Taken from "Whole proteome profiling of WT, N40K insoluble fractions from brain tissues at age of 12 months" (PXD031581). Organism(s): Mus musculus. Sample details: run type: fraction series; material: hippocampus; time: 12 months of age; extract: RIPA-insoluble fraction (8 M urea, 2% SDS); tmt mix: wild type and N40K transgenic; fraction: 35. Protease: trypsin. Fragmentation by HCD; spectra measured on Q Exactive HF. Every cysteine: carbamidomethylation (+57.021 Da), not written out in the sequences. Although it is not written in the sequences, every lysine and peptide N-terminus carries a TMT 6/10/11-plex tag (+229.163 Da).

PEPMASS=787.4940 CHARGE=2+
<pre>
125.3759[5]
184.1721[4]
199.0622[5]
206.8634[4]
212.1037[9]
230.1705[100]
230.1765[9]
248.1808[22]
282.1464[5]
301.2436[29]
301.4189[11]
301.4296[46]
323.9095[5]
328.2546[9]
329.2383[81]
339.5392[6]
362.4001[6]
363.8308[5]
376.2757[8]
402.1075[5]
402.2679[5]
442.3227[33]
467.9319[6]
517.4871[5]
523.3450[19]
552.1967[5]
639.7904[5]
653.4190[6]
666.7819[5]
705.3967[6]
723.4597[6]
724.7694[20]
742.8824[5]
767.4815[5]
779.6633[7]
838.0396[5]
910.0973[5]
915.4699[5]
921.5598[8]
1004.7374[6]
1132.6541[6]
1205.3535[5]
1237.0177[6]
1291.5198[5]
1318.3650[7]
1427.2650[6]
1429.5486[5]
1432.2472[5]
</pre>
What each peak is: 230.1705 is intact tag | 301.2436 is a1 | 329.2383 is b1 | 376.2757 is y1 | 442.3227 is b2 | 523.3450 is y2 | 653.4190 is b4 | 723.4597 is y4 | 921.5598 is y6 | 1132.6541 is y8
Peptide call: VIPNPTTVFK 0.99
Mods: only the fixed ones | Formula: C69[13C]8H126N14[15N]2O18 | Calculated mass: 1572.9645 Da | Bond coverage: 6 of 9 | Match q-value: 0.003 | Precursor neutral mass: 1572.973 Da